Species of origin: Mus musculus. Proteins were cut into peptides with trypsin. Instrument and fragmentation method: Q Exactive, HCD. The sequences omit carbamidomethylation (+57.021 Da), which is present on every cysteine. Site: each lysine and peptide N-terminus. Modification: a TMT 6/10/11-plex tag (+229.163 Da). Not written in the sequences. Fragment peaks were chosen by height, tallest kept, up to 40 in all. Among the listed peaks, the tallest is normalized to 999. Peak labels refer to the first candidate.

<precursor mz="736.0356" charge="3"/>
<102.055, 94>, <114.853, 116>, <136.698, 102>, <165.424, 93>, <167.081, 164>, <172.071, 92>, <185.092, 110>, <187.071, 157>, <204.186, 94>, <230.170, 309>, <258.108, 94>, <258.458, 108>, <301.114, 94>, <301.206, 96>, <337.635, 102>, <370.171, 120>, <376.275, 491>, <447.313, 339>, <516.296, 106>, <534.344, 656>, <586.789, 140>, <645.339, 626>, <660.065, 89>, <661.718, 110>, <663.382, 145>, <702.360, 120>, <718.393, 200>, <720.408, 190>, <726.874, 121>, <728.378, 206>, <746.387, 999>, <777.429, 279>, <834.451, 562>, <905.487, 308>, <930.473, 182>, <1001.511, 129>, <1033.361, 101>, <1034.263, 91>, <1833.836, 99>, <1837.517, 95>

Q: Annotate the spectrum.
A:
* 376.275 = y1 +K
* 447.313 = y2 +A
* 534.344 = y3 +S
* 663.382 = y4 +E
* 720.408 = y5 +G
* 777.429 = y6 +G
* 834.451 = y7 +G
* 905.487 = y8 +A
* 301.206 = b1 +A
* 516.296 = b4 +GGT
* 645.339 = b5 +E
* 746.387 = b6 +T
* 930.473 = b8 +PS
* 1001.511 = b9 +A
* 728.378 = b6-H2O
* 718.393 = a6
* 167.081 = internal PS-H2O
* 172.071 = internal NG
* 185.092 = internal PS
* 187.071 = internal GE
* 258.108 = internal GEA
* 301.114 = internal NGE
* 370.171 = internal PSAN
* 102.055 = E immonium
* 230.170 = intact tag

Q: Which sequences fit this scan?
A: AGGTETPSANGEAGGGESAK
Assignment confidence: 99%

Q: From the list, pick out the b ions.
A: b1, b4, b5, b6, b8 and b9.

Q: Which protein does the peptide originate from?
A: DnaJ homolog subfamily B member 12 (Dnajb12, Q9QYI4), residues 74 to 93.